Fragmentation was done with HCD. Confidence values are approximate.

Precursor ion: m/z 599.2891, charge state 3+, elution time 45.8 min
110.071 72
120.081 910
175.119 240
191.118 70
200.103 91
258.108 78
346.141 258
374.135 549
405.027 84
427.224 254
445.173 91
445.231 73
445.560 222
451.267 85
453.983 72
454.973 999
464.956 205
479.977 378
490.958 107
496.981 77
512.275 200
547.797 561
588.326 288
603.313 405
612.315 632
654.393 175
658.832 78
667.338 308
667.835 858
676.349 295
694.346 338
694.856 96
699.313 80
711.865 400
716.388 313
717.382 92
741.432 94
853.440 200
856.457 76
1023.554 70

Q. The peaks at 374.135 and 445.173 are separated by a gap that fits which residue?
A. The gap amounts to 71.038; the matching residue is alanine (A) at residue mass 71.037.

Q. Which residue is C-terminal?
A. R, arginine.

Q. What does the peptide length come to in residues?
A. 15 residues in total.

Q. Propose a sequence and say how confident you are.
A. [-17.0265]-QDFAQEAGLHQHYIR (confidence 99%)

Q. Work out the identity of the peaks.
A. [(175.119, "y1"), (451.267, "y3"), (588.326, "y4"), (716.388, "y5"), (853.440, "y6"), (427.224, "y6(2+)"), (1023.554, "y8"), (512.275, "y8(2+)"), (547.797, "y9(2+)"), (612.315, "y10(2+)"), (676.349, "y11(2+)"), (711.865, "y12(2+)"), (374.135, "b3"), (445.173, "b4"), (603.313, "y10-H2O(2+)"), (667.338, "y11-H2O(2+)"), (667.835, "y11-NH3(2+)"), (346.141, "a3"), (200.103, "internal-AQ"), (258.108, "internal-QE"), (110.071, "imm(H)"), (120.081, "imm(F)")]

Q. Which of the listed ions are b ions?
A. b3 and b4.

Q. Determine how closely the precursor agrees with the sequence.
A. m/z (calc) = 599.2885; error = +0.9 ppm.

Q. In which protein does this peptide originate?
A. Zinc finger protein 576 (ZNF576, Q9H609), residues 150 to 164.